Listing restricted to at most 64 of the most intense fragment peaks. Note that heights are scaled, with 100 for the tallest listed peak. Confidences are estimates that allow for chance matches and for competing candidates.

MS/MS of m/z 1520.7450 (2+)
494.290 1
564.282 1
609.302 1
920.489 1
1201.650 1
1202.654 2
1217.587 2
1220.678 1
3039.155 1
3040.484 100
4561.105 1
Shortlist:
1. LFNSFPITVTVPQEVSSPNFM(+15.99)ENVAEK (weak)
Neutral mass: 3039.475 Da
Interpreted peaks:
494.290 1 unassigned
564.282 1 unassigned
609.302 1 b5
920.489 1 b8
1201.650 1 b11-H2O
1202.654 2 b11-NH3
1217.587 2 y11-CH4SO
1220.678 1 unassigned
3039.155 1 unassigned
3040.484 100 precursor
4561.105 1 unassigned

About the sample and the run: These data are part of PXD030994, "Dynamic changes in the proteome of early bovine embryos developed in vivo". The sample was sourced from Bos taurus. Enzyme used for proteolysis: trypsin. The data come from timsTOF Pro.